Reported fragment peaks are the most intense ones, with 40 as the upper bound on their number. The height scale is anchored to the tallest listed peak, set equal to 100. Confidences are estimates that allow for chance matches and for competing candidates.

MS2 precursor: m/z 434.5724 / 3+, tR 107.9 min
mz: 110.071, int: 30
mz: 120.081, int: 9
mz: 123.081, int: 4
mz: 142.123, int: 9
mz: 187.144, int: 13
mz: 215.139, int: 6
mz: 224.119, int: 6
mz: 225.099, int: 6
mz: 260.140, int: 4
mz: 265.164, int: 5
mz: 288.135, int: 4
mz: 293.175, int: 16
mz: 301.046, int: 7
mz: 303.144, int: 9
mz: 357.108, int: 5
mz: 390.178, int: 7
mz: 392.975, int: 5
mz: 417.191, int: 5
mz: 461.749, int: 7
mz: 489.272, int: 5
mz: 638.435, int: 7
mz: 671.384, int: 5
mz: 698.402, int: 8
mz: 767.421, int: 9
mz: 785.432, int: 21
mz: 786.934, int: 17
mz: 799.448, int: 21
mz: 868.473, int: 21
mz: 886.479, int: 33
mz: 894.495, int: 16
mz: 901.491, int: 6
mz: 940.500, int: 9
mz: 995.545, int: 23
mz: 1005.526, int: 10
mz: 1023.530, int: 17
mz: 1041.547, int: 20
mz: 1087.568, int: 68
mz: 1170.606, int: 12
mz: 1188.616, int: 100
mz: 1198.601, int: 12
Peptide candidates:
- ITWERIISHF - secure, 99%
Mods: none
Theoretical neutral mass: 1300.6928 Da
Share of listed intensity explained: 50%
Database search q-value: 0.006
Protein: Phosphatidylserine synthase 1 (PTDSS1, P48651)
Organism: Homo sapiens
Explained peaks: imm(H) at 110.071 | imm(F) at 120.081 | a2 at 187.144 | b2 at 215.139 | SH internal at 225.099 | TW-CO internal at 260.140 | TW internal at 288.135 | y2 at 303.144 | y3 at 390.178 | b6 at 799.448 | y7 at 901.491 | y8 at 1087.568 | y9-H2O at 1170.606 | y9 at 1188.616

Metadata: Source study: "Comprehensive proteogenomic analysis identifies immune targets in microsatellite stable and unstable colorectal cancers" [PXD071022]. Organism: Homo sapiens. Experimental condition: material: primary tumor tissue (colon); clinical group: colorectal adenocarcinoma; extract: HLA class I peptides (W6/32 immunoprecipitation). These peptides were analyzed without prior protease digestion. MS instrument: Orbitrap Ascend.